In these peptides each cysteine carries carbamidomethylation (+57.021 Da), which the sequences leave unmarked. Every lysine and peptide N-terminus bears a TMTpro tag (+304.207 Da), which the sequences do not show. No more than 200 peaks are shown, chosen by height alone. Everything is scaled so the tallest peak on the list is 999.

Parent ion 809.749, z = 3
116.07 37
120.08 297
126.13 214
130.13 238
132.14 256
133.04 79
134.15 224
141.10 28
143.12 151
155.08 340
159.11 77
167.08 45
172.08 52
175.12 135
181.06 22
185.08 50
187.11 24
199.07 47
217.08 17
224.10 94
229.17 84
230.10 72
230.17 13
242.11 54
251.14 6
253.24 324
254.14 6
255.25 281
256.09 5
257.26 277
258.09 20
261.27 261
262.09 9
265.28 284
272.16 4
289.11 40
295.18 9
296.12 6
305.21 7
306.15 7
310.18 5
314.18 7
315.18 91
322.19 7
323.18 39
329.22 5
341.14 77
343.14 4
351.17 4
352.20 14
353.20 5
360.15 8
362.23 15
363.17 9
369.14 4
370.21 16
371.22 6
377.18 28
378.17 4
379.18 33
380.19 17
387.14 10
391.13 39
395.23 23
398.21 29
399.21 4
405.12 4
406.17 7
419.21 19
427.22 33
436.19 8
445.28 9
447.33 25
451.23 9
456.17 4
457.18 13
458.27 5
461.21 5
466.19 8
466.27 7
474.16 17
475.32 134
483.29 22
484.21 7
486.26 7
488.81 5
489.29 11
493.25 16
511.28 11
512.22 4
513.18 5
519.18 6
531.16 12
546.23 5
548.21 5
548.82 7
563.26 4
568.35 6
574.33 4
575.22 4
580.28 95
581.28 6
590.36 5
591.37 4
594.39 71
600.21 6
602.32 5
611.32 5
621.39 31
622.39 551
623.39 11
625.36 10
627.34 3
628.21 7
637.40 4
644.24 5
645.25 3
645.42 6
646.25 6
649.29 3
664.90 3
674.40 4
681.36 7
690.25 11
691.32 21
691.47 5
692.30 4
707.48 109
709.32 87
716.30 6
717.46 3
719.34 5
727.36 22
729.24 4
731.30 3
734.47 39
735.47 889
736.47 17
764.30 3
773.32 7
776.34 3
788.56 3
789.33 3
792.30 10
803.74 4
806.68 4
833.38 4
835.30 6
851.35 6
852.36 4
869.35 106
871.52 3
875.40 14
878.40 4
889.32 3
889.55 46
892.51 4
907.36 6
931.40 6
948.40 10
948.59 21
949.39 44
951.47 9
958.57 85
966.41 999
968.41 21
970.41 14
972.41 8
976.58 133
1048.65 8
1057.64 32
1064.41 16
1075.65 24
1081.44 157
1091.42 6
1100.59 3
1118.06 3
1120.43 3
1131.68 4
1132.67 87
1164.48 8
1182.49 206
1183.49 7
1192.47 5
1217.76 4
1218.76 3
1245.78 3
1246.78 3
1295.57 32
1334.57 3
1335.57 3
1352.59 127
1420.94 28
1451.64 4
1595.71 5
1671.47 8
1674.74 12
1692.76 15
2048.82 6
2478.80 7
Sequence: GLFLPGSVGITDPCESGNFR
Estimated probability: 0.99
Could also be: n/a
Calculated monoisotopic mass: 2426.2225 Da
Bond coverage: 17 of 19
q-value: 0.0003
Neutral mass: 2426.225 Da
Termini: one end was not made by the enzyme
Peak assignments: 120.08 is imm F, 126.13 is tag reporter, 130.13 is tag reporter, 132.14 is tag reporter, 133.04 is imm C(cam), 134.15 is tag reporter, 155.08 is int(PG), 175.12 is y_1, 199.07 is int(TD-H2O), 217.08 is int(TD), 224.10 is int(PGS-H2O), 230.10 is int(PC-CO), 242.11 is int(PGS), 258.09 is int(PC), 362.23 is b_1, 398.21 is int(PGSVG), 399.21 is int(PGSVG) iso1, 406.17 is int(SGNF), 419.21 is y_3-NH3, 427.22 is int(ITDP), 447.33 is a_2, 474.16 is int(TDPC), 475.32 is b_2, 493.25 is y_4, 511.28 is int(PGSVGI), 563.26 is y_5-NH3, 580.28 is y_5, 581.28 is y_5 iso1, 594.39 is a_3, 622.39 is b_3, 623.39 is b_3 iso1, 691.32 is y_6-H2O, 692.30 is y_6-NH3, 707.48 is a_4, 709.32 is y_6, 717.46 is b_4-H2O, 735.47 is b_4, 736.47 is b_4 iso1, 803.74 is parent-H2O^3, 869.35 is y_7, 889.55 is b_6, 948.40 is y_8-H2O, 948.59 is a_7, 949.39 is y_8-NH3, 958.57 is b_7-H2O, 966.41 is y_8, 976.58 is b_7, 1057.64 is b_8-H2O, 1064.41 is y_9-NH3, 1075.65 is b_8, 1081.44 is y_9, 1132.67 is b_9, 1182.49 is y_10, 1183.49 is y_10 iso1, 1295.57 is y_11, 1334.57 is y_12-H2O, 1335.57 is y_12-NH3, 1352.59 is y_12, 1451.64 is y_13, 1595.71 is y_15, 1674.74 is y_16-H2O, 1692.76 is y_16

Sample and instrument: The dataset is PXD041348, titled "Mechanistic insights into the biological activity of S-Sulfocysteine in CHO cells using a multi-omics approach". Derived from Cricetulus griseus. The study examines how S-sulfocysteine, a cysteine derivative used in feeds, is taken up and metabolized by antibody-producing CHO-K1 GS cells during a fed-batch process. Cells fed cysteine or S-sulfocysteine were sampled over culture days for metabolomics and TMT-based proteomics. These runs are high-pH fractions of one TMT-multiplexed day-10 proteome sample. Experimental condition: run type: fraction series; strain: CHO-K1 GS; material: cells; extract: tryptic peptides, high pH reversed-phase fraction; fraction: fraction 3. enzyme=trypsin. The instrument in this experiment was timsTOF Pro.